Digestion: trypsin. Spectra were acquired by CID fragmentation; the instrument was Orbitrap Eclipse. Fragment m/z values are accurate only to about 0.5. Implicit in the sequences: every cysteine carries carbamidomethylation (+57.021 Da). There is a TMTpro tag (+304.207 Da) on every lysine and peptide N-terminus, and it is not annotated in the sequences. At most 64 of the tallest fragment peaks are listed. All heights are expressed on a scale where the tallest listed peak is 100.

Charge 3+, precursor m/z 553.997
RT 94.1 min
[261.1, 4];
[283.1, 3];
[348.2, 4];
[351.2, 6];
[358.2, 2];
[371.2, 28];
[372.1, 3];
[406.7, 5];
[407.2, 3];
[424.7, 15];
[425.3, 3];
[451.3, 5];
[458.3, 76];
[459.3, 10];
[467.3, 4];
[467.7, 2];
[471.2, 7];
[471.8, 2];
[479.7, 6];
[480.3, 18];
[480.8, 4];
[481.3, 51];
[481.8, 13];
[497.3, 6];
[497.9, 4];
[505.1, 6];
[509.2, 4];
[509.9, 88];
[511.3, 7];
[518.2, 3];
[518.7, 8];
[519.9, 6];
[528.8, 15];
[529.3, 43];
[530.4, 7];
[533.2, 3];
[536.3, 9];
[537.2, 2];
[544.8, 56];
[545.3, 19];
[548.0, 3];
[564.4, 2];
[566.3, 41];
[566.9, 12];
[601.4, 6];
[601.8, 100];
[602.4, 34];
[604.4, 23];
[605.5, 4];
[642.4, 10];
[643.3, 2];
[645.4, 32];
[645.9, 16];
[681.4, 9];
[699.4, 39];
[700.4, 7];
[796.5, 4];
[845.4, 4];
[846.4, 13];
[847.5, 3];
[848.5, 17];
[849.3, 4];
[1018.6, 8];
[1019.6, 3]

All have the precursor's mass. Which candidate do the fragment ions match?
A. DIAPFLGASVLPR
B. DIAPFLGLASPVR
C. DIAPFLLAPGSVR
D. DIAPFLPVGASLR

Chosen: B (DIAPFLGLASPVR). Ion types: b and y; matched: 10 for A, 13 for B, 8 for C and 9 for D.

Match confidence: very high
Peak identities:
y3 371.2
y4 458.3
y5 529.3
y6 642.4
y7 699.4
y8^2 406.7
y9^2 480.3
y10^2 528.8
y11^2 564.4
b3 604.4
b5 848.5
b5^2 424.7
b6^2 481.3
b7 1018.6
b7^2 509.9
b8^2 566.3
b9^2 601.8
b10^2 645.4
y5-H2O 511.3
y3 iso1 372.1
y4 iso1 459.3
y5 iso1 530.4
b3 iso1 605.5
y6 iso1 643.3
y7 iso1 700.4
b5 iso1 849.3
b7 iso1 1019.6